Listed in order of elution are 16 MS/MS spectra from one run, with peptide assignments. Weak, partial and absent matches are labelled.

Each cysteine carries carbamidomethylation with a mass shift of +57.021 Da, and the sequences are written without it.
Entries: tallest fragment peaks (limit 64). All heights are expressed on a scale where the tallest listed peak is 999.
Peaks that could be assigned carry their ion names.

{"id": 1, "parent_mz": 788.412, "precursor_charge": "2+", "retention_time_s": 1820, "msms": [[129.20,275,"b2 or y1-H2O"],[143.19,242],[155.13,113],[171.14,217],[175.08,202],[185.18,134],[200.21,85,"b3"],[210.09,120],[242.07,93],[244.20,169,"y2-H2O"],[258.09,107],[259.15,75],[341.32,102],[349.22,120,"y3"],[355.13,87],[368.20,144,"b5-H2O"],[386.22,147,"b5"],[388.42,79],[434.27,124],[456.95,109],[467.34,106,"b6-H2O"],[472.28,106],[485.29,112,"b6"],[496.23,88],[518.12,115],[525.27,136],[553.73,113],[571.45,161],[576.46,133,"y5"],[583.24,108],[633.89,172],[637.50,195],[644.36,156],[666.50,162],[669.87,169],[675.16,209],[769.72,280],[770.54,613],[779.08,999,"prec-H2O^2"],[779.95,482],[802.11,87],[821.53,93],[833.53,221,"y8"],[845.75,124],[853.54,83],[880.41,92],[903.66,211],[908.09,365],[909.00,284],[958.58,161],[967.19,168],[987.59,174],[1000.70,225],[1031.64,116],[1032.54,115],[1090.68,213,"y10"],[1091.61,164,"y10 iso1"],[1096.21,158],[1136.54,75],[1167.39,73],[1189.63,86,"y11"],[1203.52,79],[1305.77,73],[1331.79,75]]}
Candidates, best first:
- GAAADVEKGTVQVSDK isolated at M+1: 0.90
Elemental formula: C65H111N19O26; Order not shown by the fragments: G1-A3, A4-D5, E7-K8, G9-V11, Q12-V13, S14-K16

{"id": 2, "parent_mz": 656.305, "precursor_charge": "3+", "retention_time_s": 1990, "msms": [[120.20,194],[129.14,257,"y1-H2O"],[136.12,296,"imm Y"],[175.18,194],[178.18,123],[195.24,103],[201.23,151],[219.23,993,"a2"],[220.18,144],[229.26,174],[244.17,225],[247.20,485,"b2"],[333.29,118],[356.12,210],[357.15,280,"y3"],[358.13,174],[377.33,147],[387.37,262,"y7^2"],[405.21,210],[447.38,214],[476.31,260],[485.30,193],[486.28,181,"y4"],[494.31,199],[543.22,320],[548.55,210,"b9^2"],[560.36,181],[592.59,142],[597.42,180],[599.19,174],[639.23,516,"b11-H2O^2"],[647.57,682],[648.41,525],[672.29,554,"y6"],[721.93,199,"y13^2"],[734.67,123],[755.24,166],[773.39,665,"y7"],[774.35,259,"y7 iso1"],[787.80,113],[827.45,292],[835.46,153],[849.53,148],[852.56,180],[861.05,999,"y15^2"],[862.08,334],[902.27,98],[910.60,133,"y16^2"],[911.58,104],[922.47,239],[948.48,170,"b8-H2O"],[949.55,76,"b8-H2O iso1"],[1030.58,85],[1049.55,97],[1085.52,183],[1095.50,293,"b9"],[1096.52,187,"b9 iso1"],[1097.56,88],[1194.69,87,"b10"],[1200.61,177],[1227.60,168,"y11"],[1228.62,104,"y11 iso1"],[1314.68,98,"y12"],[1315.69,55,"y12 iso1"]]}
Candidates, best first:
- FVYDKSPEEVTGEEH[Oxidation]GK: 0.55
- other: 0.45

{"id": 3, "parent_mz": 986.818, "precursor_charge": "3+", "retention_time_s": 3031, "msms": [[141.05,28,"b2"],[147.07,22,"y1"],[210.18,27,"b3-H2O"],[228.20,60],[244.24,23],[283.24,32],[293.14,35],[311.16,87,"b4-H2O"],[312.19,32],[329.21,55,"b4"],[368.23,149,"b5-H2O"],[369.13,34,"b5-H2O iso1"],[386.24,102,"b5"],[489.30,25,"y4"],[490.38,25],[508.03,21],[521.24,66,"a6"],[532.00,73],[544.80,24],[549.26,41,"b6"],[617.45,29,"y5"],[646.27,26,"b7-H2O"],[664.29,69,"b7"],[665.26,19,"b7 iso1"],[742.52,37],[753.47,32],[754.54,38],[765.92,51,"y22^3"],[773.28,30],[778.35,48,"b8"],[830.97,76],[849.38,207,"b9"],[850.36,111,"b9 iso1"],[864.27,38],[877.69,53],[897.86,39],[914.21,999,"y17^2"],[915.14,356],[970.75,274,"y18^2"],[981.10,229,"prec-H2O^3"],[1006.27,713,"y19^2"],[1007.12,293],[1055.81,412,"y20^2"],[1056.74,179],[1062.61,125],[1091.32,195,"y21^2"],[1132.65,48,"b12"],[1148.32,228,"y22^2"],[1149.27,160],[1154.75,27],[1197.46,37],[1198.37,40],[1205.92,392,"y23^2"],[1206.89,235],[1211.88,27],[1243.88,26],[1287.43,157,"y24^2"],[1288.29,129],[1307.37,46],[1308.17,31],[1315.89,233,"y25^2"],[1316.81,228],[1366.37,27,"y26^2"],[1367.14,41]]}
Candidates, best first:
- [Delta:H(2)C(2)]-GGSTGYDNAVALPAGGRGDEEELVKENVK: 0.85
- other: 0.15
Order not shown by the fragments: G1-G2, P13-V24, E26-V28

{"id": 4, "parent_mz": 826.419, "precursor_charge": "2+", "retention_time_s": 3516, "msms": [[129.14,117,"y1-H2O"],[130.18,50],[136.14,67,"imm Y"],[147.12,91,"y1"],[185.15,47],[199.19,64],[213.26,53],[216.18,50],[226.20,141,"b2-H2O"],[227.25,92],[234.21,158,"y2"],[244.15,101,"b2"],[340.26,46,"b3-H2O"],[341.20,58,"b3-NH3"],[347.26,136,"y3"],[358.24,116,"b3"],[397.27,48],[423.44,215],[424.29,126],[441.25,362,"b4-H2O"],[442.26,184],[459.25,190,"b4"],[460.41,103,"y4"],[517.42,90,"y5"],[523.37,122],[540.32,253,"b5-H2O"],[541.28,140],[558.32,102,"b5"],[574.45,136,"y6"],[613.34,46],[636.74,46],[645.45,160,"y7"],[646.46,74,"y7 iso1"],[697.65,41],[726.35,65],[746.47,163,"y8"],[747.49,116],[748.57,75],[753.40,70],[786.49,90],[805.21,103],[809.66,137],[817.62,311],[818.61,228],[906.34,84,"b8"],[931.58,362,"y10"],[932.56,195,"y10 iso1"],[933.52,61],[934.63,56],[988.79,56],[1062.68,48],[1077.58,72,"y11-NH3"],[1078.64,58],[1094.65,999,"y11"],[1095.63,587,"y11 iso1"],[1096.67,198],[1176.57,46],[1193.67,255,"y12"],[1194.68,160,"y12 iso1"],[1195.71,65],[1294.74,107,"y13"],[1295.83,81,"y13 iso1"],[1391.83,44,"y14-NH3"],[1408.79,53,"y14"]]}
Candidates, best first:
- [Acetyl]-SNNTVYNATAGGIISK: 0.65
- other: 0.35

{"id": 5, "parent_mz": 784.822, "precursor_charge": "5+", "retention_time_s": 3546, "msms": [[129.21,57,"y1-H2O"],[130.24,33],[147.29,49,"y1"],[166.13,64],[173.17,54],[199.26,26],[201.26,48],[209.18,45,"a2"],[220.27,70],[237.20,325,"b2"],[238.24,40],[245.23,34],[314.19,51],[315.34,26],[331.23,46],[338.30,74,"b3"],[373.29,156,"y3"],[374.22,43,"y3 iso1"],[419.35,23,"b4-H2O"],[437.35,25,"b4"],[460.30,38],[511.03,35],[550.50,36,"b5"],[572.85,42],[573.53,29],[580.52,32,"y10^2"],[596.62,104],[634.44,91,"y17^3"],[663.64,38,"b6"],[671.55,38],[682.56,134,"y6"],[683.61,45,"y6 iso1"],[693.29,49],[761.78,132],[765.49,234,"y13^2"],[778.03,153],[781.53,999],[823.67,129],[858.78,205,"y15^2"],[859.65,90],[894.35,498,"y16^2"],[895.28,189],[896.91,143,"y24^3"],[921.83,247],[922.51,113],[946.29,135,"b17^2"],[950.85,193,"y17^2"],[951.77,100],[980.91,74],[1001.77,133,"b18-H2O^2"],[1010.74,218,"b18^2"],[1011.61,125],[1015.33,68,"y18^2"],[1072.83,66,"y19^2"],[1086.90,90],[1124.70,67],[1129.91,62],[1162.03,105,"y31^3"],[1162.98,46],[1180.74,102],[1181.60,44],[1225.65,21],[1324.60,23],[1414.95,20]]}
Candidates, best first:
- VHTVLISTQHDETVTNDEIAADLKEHVIKPVIPEK isolated at M+1: 0.55
- VHTVLISTQHDETVTN[Deamidated]DEIAADLKEHVIKPVIPEK: 0.20
- other: 0.25
A deamidated peptide is hard to tell from a heavier isotope of the unmodified one.

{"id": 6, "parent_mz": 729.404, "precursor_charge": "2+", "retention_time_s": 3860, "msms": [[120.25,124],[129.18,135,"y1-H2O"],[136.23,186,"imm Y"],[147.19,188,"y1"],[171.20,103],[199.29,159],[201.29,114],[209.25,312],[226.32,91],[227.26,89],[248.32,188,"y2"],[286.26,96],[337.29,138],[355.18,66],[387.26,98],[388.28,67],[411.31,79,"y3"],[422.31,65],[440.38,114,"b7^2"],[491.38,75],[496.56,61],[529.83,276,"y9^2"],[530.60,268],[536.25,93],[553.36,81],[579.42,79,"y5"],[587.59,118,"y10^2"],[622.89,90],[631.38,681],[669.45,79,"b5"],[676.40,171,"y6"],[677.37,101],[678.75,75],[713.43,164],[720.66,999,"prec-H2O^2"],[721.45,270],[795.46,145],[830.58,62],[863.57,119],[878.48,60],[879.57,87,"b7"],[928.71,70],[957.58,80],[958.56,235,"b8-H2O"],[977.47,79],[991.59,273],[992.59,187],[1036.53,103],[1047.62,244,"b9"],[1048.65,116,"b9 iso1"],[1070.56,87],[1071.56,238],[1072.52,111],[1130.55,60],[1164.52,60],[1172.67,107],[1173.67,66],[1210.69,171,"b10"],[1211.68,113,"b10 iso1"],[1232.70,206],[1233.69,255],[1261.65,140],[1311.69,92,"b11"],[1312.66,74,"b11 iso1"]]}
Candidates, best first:
- [Acetyl]-LEDLRIPPAYTK: 0.80
- other: 0.20

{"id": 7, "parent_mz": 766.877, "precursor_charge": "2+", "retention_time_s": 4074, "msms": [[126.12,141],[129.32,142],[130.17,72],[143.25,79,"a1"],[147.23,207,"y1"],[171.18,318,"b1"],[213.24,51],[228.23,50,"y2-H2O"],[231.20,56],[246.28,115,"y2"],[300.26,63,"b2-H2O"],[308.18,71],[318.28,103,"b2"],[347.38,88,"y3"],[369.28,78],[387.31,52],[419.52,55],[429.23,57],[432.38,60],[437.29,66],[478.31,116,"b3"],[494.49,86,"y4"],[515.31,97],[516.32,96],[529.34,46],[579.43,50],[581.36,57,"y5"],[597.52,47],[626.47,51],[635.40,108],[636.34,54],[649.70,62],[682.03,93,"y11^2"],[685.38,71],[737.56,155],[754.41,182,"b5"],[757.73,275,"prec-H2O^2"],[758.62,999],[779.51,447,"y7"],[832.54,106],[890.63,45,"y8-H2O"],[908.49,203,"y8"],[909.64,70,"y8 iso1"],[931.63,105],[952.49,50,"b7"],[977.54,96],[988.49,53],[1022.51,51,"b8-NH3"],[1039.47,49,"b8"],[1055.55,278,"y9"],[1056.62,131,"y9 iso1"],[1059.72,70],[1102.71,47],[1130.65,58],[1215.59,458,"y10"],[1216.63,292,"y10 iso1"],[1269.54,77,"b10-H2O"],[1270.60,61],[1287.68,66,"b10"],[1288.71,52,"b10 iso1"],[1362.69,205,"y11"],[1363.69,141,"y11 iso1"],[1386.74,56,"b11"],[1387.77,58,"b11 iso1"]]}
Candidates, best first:
- [Acetyl]-KFCFEPTSFTVK: 0.90
Elemental formula: C72H105N15O20S; Order not shown by the fragments: P6-T7

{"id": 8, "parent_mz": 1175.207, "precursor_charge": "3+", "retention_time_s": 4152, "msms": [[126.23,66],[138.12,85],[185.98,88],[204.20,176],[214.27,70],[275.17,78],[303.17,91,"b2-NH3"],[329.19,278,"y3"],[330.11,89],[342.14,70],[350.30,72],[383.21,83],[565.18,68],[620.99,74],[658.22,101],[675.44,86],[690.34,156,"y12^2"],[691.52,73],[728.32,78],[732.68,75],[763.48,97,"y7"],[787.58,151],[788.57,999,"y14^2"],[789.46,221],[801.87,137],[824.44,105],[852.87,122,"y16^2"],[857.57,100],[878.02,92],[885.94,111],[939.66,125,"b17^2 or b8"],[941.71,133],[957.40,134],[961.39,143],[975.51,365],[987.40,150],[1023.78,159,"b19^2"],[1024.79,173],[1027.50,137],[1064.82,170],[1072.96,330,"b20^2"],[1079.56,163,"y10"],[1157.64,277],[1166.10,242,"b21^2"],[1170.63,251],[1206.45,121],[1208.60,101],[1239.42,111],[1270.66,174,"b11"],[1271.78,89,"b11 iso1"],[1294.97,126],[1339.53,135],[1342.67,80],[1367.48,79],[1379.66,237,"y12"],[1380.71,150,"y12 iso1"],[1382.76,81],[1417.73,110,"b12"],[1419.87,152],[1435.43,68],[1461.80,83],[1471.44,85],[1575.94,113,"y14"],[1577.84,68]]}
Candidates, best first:
- YRPASSYNSPFFTTNSGAPVWNN[Deamidated]NSSM[Oxidation]TVGPR: 0.50
- YRPASSYNSPFFTTNSGAPVWNNN[Deamidated]SSM[Oxidation]TVGPR: 0.35
- other: 0.15
The fragments leave the site open.

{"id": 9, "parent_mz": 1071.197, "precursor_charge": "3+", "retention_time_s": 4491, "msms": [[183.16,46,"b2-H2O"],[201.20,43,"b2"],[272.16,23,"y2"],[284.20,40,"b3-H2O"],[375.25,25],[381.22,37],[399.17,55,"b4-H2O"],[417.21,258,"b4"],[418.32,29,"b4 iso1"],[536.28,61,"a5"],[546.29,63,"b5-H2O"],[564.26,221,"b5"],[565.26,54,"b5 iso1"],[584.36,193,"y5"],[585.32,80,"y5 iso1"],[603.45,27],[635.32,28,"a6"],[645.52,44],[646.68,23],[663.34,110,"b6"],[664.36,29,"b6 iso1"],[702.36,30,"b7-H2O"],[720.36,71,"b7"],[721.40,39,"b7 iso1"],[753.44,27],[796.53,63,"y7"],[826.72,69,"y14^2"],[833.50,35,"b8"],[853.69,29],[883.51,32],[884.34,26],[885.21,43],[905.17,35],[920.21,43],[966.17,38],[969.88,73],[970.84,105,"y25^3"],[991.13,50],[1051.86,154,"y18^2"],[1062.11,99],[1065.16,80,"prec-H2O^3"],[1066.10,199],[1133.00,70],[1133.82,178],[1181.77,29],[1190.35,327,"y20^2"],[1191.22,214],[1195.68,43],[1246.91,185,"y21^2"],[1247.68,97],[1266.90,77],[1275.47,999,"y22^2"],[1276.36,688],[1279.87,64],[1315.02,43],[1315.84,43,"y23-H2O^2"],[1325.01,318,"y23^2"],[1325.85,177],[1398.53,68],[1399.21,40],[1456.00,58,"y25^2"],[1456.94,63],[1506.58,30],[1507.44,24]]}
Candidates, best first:
- [Acetyl]-ASTDFVGLNYYTSVFSNHLEKPDPSKPR: 0.80
- other: 0.20

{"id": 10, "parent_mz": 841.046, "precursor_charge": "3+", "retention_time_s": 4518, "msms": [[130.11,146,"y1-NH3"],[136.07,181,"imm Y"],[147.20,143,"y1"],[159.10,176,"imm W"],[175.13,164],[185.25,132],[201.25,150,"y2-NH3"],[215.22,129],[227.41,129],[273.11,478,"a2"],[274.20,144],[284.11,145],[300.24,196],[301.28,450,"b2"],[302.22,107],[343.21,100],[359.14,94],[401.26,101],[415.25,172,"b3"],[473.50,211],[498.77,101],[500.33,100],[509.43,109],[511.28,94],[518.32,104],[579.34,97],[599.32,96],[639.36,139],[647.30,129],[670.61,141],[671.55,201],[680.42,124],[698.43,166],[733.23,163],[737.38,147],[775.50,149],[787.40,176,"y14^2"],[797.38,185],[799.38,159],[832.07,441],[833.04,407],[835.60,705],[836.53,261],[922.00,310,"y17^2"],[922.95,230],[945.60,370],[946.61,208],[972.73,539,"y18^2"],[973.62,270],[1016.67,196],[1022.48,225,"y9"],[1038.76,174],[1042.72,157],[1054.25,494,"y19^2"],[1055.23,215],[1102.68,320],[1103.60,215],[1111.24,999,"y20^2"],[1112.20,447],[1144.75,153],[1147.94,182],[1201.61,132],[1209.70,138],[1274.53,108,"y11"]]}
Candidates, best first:
- NWNYTGLVDAIHN[Deamidated]GEGNCWTAK: 0.85
- other: 0.15
Elemental formula: C110H157N31O36S; Order not shown by the fragments: N1-W2, G6-V8, D9-I11, H12-N13, G14-A21

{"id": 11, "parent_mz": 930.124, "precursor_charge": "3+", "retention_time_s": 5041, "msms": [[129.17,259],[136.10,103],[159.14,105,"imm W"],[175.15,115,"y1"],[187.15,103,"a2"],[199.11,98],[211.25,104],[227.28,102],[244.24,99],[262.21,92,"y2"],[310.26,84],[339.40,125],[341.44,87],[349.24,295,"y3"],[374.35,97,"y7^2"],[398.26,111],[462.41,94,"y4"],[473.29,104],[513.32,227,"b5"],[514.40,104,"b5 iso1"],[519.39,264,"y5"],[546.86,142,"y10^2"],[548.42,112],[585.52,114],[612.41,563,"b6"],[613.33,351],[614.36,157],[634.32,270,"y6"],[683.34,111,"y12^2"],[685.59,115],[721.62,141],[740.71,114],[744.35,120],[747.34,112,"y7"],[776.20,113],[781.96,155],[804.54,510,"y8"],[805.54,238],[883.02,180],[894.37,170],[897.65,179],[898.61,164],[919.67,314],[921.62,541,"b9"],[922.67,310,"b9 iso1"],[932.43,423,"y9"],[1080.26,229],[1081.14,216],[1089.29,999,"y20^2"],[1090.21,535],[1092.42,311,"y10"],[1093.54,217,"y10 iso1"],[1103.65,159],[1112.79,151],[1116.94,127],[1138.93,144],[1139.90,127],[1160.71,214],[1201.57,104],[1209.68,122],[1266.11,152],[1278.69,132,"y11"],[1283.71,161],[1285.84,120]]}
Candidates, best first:
- VDKGLVPLVGSN[Deamidated]NESWCQGLDGLSSR: 0.50
- VDKGLVPLVGSNN[Deamidated]ESWCQGLDGLSSR: 0.40
The fragments leave the site open.

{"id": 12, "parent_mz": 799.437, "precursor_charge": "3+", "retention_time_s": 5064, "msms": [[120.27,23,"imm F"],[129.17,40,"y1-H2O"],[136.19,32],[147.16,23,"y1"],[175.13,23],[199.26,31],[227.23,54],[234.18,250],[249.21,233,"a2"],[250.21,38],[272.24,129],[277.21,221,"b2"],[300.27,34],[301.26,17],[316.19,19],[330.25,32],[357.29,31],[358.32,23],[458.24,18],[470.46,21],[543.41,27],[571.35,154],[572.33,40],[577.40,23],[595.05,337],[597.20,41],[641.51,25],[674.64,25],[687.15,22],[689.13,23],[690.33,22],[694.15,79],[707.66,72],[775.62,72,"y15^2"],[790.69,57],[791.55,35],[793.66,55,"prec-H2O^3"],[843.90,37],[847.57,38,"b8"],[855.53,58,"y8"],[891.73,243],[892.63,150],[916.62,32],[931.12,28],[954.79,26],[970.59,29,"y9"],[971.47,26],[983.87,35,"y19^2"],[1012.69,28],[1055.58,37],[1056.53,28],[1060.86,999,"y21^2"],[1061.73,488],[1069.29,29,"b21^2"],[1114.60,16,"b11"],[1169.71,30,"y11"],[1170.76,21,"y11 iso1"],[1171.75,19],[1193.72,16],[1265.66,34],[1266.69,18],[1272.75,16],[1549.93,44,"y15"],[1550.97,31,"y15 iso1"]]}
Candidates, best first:
- [Delta:H(2)C(2)]-LHPGGPFDPLGLAKDPEQGALLK: 0.85
- other: 0.15
Order not shown by the fragments: L1-H2, P3-G4, G5-D8, P9-G11, A13-K14, P16-L21

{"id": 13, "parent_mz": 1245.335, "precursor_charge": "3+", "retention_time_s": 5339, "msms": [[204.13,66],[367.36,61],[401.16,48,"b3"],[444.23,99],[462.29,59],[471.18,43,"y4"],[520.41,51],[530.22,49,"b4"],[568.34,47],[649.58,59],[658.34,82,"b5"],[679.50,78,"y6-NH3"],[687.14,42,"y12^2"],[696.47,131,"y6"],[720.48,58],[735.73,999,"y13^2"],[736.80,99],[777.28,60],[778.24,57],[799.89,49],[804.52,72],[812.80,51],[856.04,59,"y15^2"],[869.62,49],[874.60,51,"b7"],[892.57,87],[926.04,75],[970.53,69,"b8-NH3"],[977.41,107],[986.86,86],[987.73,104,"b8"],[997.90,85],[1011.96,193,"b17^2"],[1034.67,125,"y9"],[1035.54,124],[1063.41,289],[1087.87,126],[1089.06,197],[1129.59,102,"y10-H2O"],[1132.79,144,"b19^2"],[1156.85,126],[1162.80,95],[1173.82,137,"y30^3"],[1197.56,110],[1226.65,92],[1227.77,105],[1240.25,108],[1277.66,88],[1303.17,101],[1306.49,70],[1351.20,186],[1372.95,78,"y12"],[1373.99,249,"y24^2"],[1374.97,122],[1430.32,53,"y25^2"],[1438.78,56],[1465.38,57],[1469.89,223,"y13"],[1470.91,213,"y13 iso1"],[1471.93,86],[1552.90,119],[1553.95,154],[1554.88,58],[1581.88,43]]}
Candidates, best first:
- LTWEQSELPVSRPEEIQIQPPQLPLQPQQPVK isolated at M+1: 0.75
- LTWEQSELPVSRPEEIQIQ[Deamidated]PPQLPLQPQQPVK: 0.05
- other: 0.20

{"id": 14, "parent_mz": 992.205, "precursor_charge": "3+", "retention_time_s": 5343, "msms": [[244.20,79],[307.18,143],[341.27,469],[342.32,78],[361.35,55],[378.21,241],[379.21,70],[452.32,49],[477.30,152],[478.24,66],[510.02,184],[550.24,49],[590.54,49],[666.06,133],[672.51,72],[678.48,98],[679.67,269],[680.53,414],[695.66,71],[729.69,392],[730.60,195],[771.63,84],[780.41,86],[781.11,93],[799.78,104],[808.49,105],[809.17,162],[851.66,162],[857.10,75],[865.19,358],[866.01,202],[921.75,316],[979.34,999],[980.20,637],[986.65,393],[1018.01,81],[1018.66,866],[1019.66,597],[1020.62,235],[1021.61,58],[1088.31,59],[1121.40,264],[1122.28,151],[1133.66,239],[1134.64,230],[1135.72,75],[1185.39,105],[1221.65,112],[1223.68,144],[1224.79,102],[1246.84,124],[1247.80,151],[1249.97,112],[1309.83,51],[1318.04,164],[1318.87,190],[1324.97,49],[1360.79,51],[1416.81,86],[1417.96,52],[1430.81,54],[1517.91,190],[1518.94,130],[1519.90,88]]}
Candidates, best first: no confident match

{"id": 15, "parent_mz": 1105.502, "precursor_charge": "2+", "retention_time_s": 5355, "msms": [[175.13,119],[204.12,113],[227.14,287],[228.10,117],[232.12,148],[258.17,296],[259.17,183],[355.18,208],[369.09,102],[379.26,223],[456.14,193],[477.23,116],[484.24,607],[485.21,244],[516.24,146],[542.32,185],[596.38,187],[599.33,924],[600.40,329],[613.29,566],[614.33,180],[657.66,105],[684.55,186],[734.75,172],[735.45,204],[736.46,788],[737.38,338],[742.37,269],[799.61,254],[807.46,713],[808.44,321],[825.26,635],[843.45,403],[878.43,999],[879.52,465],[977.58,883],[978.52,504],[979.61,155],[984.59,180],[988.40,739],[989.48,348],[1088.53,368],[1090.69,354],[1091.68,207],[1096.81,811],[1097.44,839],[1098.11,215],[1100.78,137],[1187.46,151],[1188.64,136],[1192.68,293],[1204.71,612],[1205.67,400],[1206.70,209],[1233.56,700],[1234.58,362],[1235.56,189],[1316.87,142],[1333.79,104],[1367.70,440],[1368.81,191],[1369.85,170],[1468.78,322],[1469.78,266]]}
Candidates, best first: no reliable match

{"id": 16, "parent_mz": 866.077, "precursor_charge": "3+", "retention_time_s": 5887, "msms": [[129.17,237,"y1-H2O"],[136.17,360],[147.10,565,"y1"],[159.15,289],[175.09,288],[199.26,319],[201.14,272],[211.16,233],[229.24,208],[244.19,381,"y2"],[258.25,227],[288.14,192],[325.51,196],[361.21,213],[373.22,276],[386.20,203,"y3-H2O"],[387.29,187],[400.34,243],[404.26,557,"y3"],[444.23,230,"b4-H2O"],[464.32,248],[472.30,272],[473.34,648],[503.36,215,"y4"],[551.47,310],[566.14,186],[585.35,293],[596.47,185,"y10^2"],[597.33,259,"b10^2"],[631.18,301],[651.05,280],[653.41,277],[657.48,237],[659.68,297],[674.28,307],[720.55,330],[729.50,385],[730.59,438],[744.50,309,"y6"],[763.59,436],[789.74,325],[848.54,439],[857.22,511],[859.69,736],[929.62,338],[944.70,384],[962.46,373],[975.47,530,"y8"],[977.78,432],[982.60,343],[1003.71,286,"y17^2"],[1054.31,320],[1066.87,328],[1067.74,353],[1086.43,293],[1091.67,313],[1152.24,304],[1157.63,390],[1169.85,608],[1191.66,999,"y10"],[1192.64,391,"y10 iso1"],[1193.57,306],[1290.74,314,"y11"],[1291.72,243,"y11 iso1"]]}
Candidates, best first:
- Q[Deamidated]FGQEEIICSLVTDACIQVCPK: 0.70
- QFGQ[Deamidated]EEIICSLVTDACIQVCPK: 0.20
The fragments leave the site open.

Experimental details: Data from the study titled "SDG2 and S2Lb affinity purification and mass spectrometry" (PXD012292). The sample was obtained from Arabidopsis thaliana. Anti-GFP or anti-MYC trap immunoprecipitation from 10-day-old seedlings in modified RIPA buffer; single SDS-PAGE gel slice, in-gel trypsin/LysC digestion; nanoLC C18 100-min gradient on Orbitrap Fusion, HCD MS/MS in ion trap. Sample conditions: material: seedlings; time: 10 days old. Digestion protease: trypsin. Instrument = Orbitrap Fusion. The fragment scans are low resolution (about ±0.5 m/z).